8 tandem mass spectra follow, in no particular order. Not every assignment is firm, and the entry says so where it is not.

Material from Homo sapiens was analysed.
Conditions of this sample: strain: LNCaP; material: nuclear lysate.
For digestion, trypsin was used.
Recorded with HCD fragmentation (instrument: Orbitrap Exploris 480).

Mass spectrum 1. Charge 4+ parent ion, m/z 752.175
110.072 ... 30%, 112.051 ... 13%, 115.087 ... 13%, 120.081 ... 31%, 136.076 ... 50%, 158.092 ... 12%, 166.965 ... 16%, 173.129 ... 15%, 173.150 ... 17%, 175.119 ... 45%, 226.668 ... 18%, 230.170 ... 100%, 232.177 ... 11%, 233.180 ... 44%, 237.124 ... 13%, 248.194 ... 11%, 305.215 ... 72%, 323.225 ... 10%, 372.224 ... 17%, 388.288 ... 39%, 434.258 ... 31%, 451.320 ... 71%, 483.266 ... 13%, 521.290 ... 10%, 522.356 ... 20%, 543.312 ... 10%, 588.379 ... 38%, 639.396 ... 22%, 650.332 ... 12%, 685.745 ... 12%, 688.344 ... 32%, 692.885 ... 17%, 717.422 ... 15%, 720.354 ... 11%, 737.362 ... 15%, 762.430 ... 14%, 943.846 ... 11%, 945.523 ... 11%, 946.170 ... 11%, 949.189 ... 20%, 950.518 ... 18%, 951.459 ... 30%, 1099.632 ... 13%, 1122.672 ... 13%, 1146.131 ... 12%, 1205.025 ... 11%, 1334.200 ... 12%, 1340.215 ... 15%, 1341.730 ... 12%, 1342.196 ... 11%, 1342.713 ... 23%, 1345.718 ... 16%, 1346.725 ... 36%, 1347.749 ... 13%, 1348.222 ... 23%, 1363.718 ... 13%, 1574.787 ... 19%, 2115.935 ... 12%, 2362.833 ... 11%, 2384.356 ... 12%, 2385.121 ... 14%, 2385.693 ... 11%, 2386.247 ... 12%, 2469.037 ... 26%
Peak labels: 451.320: y1 +K(tmtpro), 588.379: y2 +H, 717.422: y3 +E, 639.396: y5(2+) +QK(tmtpro), 762.430: y7(2+) +MD, 685.745: y9(3+) +K(tmtpro)V, 434.258: b1 +(tmtpro)-E, 521.290: b2 +S, 650.332: b3 +E, 737.362: b4 +S, 951.459: b6 +VD, 110.072: imm(H), 305.215: intact tag
Proposed peptides:
1. (tmtpro)-ESESVDK(tmtpro)VMDQK(tmtpro)EHK(tmtpro) (secure)
Formula: C105[13C]28H221N25[15N]8O41S
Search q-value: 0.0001
Observed mass: 3004.671 Da

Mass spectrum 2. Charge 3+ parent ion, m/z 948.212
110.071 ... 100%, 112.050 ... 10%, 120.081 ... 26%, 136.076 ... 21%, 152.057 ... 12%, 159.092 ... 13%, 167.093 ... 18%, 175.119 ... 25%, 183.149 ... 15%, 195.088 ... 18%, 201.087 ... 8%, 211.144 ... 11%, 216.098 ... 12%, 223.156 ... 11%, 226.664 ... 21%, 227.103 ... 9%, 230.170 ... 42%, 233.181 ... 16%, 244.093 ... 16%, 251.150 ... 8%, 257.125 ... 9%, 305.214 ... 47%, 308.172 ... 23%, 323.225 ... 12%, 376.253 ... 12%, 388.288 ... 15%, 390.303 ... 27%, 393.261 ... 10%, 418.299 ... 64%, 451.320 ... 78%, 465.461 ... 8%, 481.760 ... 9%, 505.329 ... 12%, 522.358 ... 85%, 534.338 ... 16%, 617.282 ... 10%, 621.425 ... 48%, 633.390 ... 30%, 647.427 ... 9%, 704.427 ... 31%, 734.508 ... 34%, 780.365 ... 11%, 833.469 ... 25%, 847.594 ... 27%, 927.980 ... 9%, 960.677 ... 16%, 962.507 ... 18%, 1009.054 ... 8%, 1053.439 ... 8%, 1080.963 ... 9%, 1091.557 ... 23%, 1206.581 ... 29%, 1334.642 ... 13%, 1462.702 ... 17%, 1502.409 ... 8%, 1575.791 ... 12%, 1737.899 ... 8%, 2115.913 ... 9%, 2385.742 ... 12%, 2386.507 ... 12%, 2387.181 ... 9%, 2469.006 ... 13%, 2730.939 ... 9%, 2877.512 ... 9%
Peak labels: 451.320: y1 +K(tmtpro), 522.358: y2 +A, 621.425: y3 +V, 734.508: y4 +L, 847.594: y5 +L, 960.677: y6 +L, 418.299: b1 +(tmtpro)-I, 505.329: b2 +S, 633.390: b3 +Q, 704.427: b4 +A, 833.469: b5 +E, 962.507: b6 +E, 1091.557: b7 +E, 1206.581: b8 +D, 1334.642: b9 +Q, 1462.702: b10 +Q, 1575.791: b11 +L, 390.303: a1, 167.093: GH-CO internal, 195.088: GH internal, 201.087: AE internal, 216.098: SQ internal, 223.156: HL-CO internal, 244.093: DQ internal, 251.150: HL internal, 257.125: QQ internal, 308.172: LGH internal, 110.071: imm(H), 305.214: intact tag
Proposed peptides:
1. (tmtpro)-ISQAEEEDQQLLGHLLLVAK(tmtpro) (secure)
Formula: C114[13C]14H214N28[15N]4O39
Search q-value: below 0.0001
Observed mass: 2841.614 Da

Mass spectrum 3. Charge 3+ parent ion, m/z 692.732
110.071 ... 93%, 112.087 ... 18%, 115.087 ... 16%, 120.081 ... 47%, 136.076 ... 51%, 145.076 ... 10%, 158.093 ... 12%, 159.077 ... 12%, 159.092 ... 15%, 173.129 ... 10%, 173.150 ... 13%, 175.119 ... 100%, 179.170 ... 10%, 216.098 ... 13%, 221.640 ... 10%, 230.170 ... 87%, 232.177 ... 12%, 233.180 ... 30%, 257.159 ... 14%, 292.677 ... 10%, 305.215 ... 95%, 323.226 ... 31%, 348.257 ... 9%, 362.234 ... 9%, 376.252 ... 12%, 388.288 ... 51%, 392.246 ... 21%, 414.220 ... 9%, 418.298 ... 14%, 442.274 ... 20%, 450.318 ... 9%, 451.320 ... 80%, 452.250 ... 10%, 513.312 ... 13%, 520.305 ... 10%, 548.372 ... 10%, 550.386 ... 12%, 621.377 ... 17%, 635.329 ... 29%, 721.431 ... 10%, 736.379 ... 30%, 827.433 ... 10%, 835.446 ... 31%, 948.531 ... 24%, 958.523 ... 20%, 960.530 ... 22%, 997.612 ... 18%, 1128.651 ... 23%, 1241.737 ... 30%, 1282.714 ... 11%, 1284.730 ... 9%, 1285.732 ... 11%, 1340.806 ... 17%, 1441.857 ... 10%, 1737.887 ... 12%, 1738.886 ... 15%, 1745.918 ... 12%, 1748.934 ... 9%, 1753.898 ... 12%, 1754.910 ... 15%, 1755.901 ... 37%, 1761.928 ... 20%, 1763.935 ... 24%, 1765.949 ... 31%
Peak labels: 175.119: y1 +R, 997.612: y5, 1128.651: y6 +M, 1241.737: y7 +L, 621.377: y7(2+), 1340.806: y8 +V, 1441.857: y9 +T, 721.431: y9(2+), 392.246: b1 +(tmtpro)-S, 520.305: b2 +Q, 635.329: b3 +D, 736.379: b4 +T, 835.446: b5 +V, 948.531: b6 +L, 158.093: y1-NH3, 112.087: imm(R-NH3), 136.076: imm(Y), 305.215: intact tag
Proposed peptides:
1. (tmtpro)-SQDTVLMNLYK(tmtpro)R (secure)
Formula: C79[13C]14H156N20[15N]4O26S
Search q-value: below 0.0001
Observed mass: 2075.174 Da

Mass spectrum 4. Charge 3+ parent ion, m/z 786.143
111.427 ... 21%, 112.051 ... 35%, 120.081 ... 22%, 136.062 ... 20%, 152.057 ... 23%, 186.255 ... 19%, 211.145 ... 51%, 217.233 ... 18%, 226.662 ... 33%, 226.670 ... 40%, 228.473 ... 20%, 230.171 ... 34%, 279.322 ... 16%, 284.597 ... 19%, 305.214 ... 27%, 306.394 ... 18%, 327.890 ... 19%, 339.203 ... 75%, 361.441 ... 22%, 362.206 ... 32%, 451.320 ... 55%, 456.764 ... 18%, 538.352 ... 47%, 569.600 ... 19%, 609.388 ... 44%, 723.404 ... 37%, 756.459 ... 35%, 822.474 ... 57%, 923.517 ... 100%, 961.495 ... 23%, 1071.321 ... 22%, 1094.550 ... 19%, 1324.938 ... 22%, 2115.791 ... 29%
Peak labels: 451.320: y1 +K(tmtpro), 538.352: y2 +S, 609.388: y3 +A, 756.459: y4 +F, 723.404: b4, 822.474: b5 +V, 923.517: b6 +T, 339.203: PLQ internal, 120.081: imm(F), 305.214: intact tag
Proposed peptides:
1. (tmtpro)-GM(ox)TLVTPLQLLLFASK(tmtpro) (probable)
Formula: C97[13C]14H188N20[15N]4O28S
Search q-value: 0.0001
Observed mass: 2355.407 Da

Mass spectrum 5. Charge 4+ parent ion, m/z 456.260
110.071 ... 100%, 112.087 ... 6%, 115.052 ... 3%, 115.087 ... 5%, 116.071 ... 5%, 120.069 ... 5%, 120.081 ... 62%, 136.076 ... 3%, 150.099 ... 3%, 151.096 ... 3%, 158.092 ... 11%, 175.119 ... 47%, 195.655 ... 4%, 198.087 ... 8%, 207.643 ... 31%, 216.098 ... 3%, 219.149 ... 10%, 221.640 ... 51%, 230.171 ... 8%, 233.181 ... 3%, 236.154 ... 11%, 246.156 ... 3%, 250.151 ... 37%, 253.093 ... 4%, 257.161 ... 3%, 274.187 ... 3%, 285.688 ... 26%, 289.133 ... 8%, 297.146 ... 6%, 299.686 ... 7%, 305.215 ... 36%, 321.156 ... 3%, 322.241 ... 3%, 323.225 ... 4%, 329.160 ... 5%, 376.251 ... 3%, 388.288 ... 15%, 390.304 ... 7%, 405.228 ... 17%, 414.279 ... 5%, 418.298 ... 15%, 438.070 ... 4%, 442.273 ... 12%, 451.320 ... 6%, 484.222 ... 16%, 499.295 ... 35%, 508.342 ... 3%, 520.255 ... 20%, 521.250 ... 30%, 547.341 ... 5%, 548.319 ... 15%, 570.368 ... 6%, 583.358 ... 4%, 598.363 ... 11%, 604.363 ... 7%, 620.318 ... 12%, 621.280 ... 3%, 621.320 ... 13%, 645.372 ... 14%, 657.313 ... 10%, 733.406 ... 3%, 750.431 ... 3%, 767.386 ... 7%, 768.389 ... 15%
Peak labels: 175.119: y1 +R, 274.187: y2 +V, 405.228: y3 +M, 520.255: y4 +D, 657.313: y5 +H, 329.160: y5(2+), 418.298: b1 +(tmtpro)-I, 547.341: b2 +E, 604.363: b3 +G, 733.406: b4 +E, 583.358: b5(2+) +K(tmtpro), 158.092: y1-NH3, 257.161: y2-NH3, 390.304: a1, 110.071: imm(H), 112.087: imm(R-NH3), 305.215: intact tag
Proposed peptides:
1. (tmtpro)-IEGEK(tmtpro)HDMVR (secure)
Formula: C66[13C]14H134N18[15N]4O23S
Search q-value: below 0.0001
Observed mass: 1821.011 Da

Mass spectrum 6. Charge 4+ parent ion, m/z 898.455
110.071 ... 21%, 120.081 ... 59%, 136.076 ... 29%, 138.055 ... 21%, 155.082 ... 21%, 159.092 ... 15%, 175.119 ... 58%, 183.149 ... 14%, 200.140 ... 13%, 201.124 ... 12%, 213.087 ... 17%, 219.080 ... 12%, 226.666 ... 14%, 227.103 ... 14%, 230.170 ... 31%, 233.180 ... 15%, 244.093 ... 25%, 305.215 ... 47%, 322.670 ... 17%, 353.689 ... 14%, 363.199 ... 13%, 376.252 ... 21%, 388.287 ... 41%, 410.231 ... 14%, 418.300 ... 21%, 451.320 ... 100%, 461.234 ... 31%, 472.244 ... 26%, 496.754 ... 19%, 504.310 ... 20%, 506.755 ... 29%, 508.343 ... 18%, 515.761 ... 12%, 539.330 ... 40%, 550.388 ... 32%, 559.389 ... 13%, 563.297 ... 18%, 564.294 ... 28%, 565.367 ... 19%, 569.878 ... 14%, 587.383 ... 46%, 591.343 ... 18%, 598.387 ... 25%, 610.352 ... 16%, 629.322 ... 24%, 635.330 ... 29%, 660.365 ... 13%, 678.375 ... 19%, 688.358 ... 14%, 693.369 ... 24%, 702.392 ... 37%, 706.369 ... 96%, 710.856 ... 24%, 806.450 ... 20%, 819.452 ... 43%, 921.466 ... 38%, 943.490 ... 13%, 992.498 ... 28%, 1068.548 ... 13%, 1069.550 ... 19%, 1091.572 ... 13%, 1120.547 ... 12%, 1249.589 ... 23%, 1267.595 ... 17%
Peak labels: 451.320: y1 +K(tmtpro), 550.388: y2 +V, 504.310: y6(2+), 322.670: b3(2+) +(tmtpro)-DHS, 943.490: b6 +VAE, 472.244: b6(2+), 515.761: b7(2+) +S, 629.322: b9(2+) +LN, 710.856: b10(2+) +Y, 992.498: y14-NH3(2+), 363.199: b4-H2O(2+), 506.755: b7-H2O(2+), 563.297: b8-H2O(2+), 110.071: imm(H), 136.076: imm(Y), 159.092: imm(W), 305.215: intact tag
Proposed peptides:
1. (tmtpro)-DHSVAESLNYVASWNMSM(ox)LQTQDLVK(tmtpro) (uncertain)
2. (tmtpro)-DHSVAESLNYVASWNM(ox)SMLQTQDLVK(tmtpro) (outside chance)
Observed mass: 3589.791 Da

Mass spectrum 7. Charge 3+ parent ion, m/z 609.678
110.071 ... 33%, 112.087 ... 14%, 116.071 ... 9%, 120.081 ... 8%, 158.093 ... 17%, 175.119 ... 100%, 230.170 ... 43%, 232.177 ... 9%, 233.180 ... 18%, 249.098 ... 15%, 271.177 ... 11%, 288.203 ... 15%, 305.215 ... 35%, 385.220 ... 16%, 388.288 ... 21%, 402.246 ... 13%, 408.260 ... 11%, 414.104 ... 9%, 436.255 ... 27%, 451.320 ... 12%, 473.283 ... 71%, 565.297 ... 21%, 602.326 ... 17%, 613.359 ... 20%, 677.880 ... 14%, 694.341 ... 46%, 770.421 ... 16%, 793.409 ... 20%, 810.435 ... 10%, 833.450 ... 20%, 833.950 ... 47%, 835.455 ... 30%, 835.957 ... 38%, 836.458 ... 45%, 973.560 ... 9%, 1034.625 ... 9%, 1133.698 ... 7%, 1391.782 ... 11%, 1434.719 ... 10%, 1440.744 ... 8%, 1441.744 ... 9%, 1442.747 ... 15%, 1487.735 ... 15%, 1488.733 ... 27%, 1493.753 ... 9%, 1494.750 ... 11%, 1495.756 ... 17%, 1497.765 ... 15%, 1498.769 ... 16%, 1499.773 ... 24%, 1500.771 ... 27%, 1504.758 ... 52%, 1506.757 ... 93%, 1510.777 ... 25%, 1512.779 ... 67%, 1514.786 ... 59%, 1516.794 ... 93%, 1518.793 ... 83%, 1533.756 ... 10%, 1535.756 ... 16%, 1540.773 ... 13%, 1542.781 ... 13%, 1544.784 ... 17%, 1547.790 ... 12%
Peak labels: 175.119: y1 +R, 288.203: y2 +I, 402.246: y3 +N, 473.283: y4 +A, 602.326: y5 +E, 1034.625: y6 +K(tmtpro), 1133.698: y7 +V, 1391.782: y9 +EE, 436.255: b1 +(tmtpro)-M, 565.297: b2 +E, 694.341: b3 +E, 793.409: b4 +V, 613.359: b5(2+) +K(tmtpro), 677.880: b6(2+) +E, 770.421: b8(2+) +AN, 158.093: y1-NH3, 271.177: y2-NH3, 385.220: y3-NH3, 408.260: a1, 112.087: imm(R-NH3), 305.215: intact tag
Proposed peptides:
1. (tmtpro)-MEEVK(tmtpro)EANIR (secure)
Formula: C66[13C]14H137N17[15N]4O24S
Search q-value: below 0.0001
Observed mass: 1826.012 Da

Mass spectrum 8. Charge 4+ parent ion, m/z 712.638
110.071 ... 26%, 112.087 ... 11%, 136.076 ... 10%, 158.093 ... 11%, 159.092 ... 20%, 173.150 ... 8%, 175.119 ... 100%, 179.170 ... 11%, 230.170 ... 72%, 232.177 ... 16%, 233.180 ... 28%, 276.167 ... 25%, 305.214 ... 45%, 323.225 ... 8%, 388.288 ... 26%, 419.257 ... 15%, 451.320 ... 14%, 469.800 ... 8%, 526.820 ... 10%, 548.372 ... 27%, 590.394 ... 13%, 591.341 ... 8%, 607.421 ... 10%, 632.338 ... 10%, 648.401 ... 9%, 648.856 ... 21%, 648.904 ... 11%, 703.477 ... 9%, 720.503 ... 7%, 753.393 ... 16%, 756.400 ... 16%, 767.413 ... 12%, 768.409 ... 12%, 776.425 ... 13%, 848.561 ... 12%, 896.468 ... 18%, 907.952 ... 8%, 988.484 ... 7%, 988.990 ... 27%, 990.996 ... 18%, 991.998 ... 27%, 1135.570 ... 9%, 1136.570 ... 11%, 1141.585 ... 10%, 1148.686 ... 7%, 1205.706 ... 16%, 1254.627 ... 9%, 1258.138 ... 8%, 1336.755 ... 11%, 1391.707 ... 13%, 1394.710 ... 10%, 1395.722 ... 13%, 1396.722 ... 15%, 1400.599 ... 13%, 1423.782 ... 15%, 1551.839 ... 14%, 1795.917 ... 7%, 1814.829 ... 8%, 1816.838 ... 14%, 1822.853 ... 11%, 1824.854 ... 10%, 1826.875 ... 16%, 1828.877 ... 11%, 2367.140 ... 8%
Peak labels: 175.119: y1 +R, 607.421: y2 +K(tmtpro), 720.503: y3 +I, 848.561: y4 +Q, 1148.686: y6 +NW, 1205.706: y7 +G, 1336.755: y8 +M, 1423.782: y9 +S, 1551.839: y10 +Q, 776.425: y10(2+), 1795.917: y12 +ED, 419.257: b1 +(tmtpro)-N, 469.800: b3(2+) +K(tmtpro)S, 526.820: b4(2+) +N, 591.341: b5(2+) +E, 648.856: b6(2+) +D, 756.400: b8(2+) +QS, 158.093: y1-NH3, 590.394: y2-NH3, 703.477: y3-NH3, 767.413: y10-H2O(2+), 112.087: imm(R-NH3), 159.092: imm(W), 305.214: intact tag
Proposed peptides:
1. (tmtpro)-NK(tmtpro)SNEDQSMGNWQIK(tmtpro)R (secure)
Formula: C103[13C]21H202N30[15N]6O37S
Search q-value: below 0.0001
Observed mass: 2846.523 Da